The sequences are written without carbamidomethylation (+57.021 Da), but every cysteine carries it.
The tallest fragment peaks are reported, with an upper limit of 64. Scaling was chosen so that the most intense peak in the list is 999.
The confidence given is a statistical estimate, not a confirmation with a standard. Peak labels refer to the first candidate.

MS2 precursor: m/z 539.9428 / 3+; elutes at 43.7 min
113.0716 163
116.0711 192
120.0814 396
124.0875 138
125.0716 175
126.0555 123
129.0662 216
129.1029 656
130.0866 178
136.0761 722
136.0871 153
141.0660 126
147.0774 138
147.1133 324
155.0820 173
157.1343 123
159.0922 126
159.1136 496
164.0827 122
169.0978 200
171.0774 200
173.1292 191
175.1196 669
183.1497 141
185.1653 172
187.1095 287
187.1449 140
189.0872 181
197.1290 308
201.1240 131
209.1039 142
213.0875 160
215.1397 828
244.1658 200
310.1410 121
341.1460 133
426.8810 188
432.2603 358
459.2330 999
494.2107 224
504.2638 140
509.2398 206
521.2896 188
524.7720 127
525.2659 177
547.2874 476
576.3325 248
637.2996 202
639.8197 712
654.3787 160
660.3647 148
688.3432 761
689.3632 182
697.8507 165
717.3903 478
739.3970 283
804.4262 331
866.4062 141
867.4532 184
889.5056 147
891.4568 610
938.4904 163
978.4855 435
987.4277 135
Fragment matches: 459.2330 (y(11)+++), 215.1397 (a(2)), 688.3432 (y(11)++), 136.0761 (imm. Y), 639.8197 (y(10)++), 175.1196 (y(1)), 739.3970 (y(5)), 576.3325 (y(4)), 509.2398 (internal-PPDQA), 637.2996 (internal-PPDQAQ), 426.8810 (y(10)+++), 867.4532 (y(6)), 525.2659 (y(8)-NH3++), 938.4904 (y(7)), 341.1460 (internal-PDQ), 310.1410 (internal-PPD)
Likeliest peptide: ELPPDQAQYCIKR (confident, 99%)
PTMs: only the fixed ones; Monoisotopic mass: 1616.7981 Da; Precursor error: +5.2 ppm; Matched intensity: 38%; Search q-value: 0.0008; Precursor neutral mass: 1616.807 Da

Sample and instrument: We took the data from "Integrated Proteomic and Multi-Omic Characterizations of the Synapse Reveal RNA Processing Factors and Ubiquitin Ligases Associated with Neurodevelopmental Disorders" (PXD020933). Organisms in this study: Homo sapiens and Mus musculus. The protein sample was treated with trypsin for digestion. Tandem mass spectra were obtained on Q Exactive by means of HCD fragmentation.